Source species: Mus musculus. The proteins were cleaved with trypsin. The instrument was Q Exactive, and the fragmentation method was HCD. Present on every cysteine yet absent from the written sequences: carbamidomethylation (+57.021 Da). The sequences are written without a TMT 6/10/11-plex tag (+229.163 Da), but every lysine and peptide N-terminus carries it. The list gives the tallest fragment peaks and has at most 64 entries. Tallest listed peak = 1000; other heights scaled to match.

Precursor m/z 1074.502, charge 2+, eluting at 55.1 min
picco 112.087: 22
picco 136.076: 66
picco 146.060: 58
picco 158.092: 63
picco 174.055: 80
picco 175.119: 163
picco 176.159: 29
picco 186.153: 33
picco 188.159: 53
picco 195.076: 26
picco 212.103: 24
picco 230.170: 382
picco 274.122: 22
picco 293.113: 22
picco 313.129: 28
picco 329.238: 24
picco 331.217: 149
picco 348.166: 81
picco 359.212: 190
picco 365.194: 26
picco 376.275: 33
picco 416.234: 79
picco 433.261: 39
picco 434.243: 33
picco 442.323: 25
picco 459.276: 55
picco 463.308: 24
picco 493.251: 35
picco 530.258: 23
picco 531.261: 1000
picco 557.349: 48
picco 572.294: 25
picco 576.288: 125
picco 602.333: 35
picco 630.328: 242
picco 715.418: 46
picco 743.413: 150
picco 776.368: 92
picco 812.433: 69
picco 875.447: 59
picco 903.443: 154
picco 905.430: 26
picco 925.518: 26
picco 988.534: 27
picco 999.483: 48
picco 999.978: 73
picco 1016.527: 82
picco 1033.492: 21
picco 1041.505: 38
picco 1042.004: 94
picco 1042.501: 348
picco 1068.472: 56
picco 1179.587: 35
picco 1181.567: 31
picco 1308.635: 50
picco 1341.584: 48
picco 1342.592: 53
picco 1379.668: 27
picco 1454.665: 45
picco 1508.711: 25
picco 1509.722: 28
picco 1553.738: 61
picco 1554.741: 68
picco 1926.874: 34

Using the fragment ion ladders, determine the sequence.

The precursor ion (m/z 1074.502, charge 2+) has a neutral mass of 2146.989 Da.

y series, reading in from the C-terminus, initial value water plus a proton (19.018):
y1 175.119: +156.101 = R
y2 365.194: +190.075 = W(+3.99)
y3 493.251: +128.057 = Q
Difference between MH+ and the last y ion: 1654.75 = an open gap

The b ladder begins at 1.007 (a proton) and is read from the N-terminus:
b1 359.212: +358.205 = E with the terminal +229.16
b2 416.234: +57.022 = G
b3 531.261: +115.027 = D
b4 630.328: +99.067 = V
b5 743.413: +113.085 = L/I
b6 903.443: +160.030 = C(+57.02)
b7 1016.527: +113.084 = L/I
b8 1179.587: +163.060 = Y
b9 1308.635: +129.048 = E
b10 1379.668: +71.033 = A
b11 1508.711: +129.043 = E

Across the two ladders, b 1508.711 to the complement of y 493.251: 147.04 = M(+15.99)

Record: peptide EGDVLCIYEAEM[+15.9949]QW[+3.9949]R, matched; mass 2146.987 Da, calculated. Caveat: nothing in these steps tells L from I.

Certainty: probable, 90%
Fragment assignments:
175.12: y1
365.19: y2
493.25: y3
359.21: b1
416.23: b2
531.26: b3
630.33: b4
743.41: b5
903.44: b6
1016.53: b7
1179.59: b8
1308.64: b9
1379.67: b10
1508.71: b11
158.09: y1-17
348.17: y2-17
576.29: y4-64
776.37: y6-64
1068.47: y8-64
1341.58: y10-64
1454.67: y11-64
1553.74: y12-64
331.22: a1
602.33: a4
715.42: a5
875.45: a6
988.53: a7
1042.50: precursor-64(2+)
274.12: internal-LC
293.11: internal-YE
112.09: imm. R-17
136.08: imm. Y
230.17: tag ion
1342.59: y10-64 13C
1509.72: b11 13C
1554.74: y12-64 13C